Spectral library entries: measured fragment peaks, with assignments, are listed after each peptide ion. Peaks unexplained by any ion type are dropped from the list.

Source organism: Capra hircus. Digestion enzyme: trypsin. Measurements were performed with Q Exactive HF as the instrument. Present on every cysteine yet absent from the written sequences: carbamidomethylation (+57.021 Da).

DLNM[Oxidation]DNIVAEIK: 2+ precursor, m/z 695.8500
```text
> 102.0553	16 [imm E]
> 129.1023	65 [y1-H2O]
> 143.1178	22 [int(VA-CO)]
> 147.1127	54 [y1]
> 171.1127	18 [int(VA)]
> 201.1233	100 [a2]
> 215.1390	20 [int(EI-CO)]
> 228.1344	13 [int(LN)]
> 229.1182	32 [b2]
> 243.1337	15 [int(EI)]
> 260.1965	37 [y2]
> 300.1552	10 [int(VAE)]
> 343.1611	23 [b3]
> 371.2276	15 [y3-H2O]
> 377.1123	9 [int(NM[Oxidation]D)]
> 389.2394	9 [y3]
> 413.2389	2 [int(IVAE)]
> 442.2307	2 [int(DNIV)]
> 460.2765	37 [y4]
> 490.1969	6 [b4]
> 559.3445	29 [y5]
> 581.7889	6 [y10++]
> 587.2121	6 [b5-H2O]
> 663.8515	2 [precursor-CH4SO++]
> 672.4279	11 [y6]
> 786.4756	13 [y7]
> 815.3195	2 [b7-NH3]
> 867.4237	1 [b8-CH4SO]
> 901.4984	16 [y8]
> 984.5322	7 [y9-CH4SO]
> 1048.5299	6 [y9]
> 1098.5750	5 [y10-CH4SO]
> 1162.5745	7 [y10]
```
ID confidence: secure, 99%

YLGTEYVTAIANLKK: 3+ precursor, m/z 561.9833
```text
> 129.1022	34 [y1-H2O]
> 136.0756	100 [imm Y]
> 147.1127	16 [y1]
> 157.1335	14 [int(AI-CO)]
> 173.1283	10 [int(VT-CO)]
> 185.1284	9 [int(AI)]
> 201.1232	14 [int(VT)]
> 228.1341	6 [int(NL)]
> 249.1595	41 [a2]
> 270.1082	10 [int(GTE-H2O)]
> 275.2072	4 [y2]
> 277.1541	9 [b2]
> 288.1191	6 [int(GTE)]
> 299.1709	6 [int(IAN)]
> 357.2136	1 [int(TAIA)]
> 370.2084	3 [int(AIAN)]
> 388.2919	1 [y3]
> 451.1832	3 [int(GTEY)]
> 502.3347	3 [y4]
> 546.2600	1 [b5-H2O]
> 573.3715	11 [y5]
> 686.4532	7 [y6]
> 704.3934	5 [y13++]
> 709.3196	1 [b6-H2O]
> 757.4929	10 [y7]
> 858.5390	22 [y8]
> 957.6061	9 [y9]
> 1120.6694	4 [y10]
```
ID confidence: secure, 99%